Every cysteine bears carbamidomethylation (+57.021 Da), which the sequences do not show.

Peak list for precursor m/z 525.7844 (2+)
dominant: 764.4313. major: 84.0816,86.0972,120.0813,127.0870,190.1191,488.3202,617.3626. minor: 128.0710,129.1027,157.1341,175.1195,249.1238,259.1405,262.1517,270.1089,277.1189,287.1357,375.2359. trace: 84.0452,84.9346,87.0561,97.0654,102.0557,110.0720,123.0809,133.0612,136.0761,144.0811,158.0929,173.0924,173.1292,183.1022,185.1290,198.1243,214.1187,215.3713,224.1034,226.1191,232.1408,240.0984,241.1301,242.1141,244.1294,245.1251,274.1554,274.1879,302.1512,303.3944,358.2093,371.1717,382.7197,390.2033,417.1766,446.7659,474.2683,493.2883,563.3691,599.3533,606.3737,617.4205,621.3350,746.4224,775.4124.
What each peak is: 764.4313 (y6), 617.3626 (y5), 488.3202 (y4), 120.0813 (imm. F), 86.0972 (imm. L/I), 175.1195 (y1), 375.2359 (y3), 270.1089 (b2-NH3), 277.1189 (int(FE)), 259.1405 (a2), 262.1517 (y2), 249.1238 (int(FE-CO)), 287.1357 (b2), 390.2033 (int(FEL)), 599.3533 (y5-H2O), 158.0929 (y1-NH3), 245.1251 (y2-NH3), 382.7197 (y6^2+), 84.0452 (imm. E-H2O), 417.1766 (b3-NH3), 102.0557 (imm. E), 358.2093 (y3-NH3), 746.4224 (y6-H2O)
Possible peptides:
- DK[+43.0058]FELLSR - 0.75
- [+43.0058]-DKFELLSR - 0.15
The site of the modification is ambiguous.

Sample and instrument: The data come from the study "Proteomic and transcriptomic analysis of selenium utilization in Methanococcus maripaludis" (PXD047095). The sample material stems from Methanococcus maripaludis. The sample: strain: JJ (DSM 2067); genome: CP026606; material: cells; medium: McSe medium. Enzyme: trypsin. Instrument used: Q Exactive. Fragmentation used: HCD.